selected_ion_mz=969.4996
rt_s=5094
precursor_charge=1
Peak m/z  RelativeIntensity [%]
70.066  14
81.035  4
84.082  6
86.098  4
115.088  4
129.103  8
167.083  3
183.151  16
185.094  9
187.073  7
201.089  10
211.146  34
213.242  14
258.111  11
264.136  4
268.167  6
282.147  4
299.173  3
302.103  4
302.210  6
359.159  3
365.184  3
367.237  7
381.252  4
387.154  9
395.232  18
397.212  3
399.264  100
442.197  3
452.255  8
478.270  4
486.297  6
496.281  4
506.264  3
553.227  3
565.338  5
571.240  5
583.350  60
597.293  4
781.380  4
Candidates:
1. GEAEPSPLGL: 0.99
Modifications: none
Monoisotopic mass: 968.4815 Da
Mass error: +11.2 ppm
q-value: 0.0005
Protein match: Choline kinase alpha (CHKA, P35790)
Observed mass: 968.492 Da
Fragment ions: 399.264 = y4, 583.350 = y6, 211.146 = int PL, 395.232 = int PSPL, 183.151 = int PL-CO, 70.066 = P immonium, 258.111 = b3, 201.089 = int EA, 387.154 = b4, 185.094 = int PS, 452.255 = int PSPLG, 187.073 = b2, 486.297 = y5, 268.167 = int PLG, 302.210 = y3, 571.240 = b6, 565.338 = y6-H2O, 264.136 = int PSP-H2O, 86.098 = L/I immonium, 282.147 = int PSP, 381.252 = y4-H2O, 781.380 = b8, 167.083 = int PS-H2O, 359.159 = a4, 553.227 = b6-H2O

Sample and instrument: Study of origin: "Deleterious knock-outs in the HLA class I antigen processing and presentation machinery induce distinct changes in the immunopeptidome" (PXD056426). The biological material was derived from Homo sapiens. Conditions of this sample: strain: HAP1; material: cultured cells; extract: HLA class I immunopeptides (W6/32 immunoprecipitation). No protease step here; the peptides were measured undigested. The peptide ions were fragmented by HCD; the mass spectrometer was Q Exactive HF.